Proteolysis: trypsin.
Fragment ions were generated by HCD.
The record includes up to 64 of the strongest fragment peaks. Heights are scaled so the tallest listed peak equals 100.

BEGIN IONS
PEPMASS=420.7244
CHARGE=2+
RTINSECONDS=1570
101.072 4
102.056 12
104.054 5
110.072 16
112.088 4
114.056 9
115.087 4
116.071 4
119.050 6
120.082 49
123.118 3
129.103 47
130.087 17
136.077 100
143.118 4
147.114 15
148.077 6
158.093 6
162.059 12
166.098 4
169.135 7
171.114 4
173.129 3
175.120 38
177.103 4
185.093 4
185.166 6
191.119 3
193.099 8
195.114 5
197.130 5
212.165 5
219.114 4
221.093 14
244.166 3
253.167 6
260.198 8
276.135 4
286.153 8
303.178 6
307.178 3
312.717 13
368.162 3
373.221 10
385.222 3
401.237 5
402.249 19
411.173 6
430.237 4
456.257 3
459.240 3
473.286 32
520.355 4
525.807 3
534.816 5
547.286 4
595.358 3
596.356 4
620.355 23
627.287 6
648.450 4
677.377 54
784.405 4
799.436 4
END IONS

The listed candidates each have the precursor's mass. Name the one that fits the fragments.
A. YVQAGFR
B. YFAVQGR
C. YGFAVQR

C - YGFAVQR.

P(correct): 99%
Matched peaks: Q immonium 101.07, R-NH3 immonium 112.09, F immonium 120.08, Y immonium 136.08, int. AV-CO 143.12, y1-NH3 158.09, int. AV 171.11, y1 175.12, int. FA-CO 191.12, a2 193.10, int. FA 219.11, b2 221.09, int. GFA 276.14, y2-NH3 286.15, y2 303.18, b3 368.16, y3-NH3 385.22, y3 402.25, y4-NH3 456.26, y4 473.29, y5 620.36, y6 677.38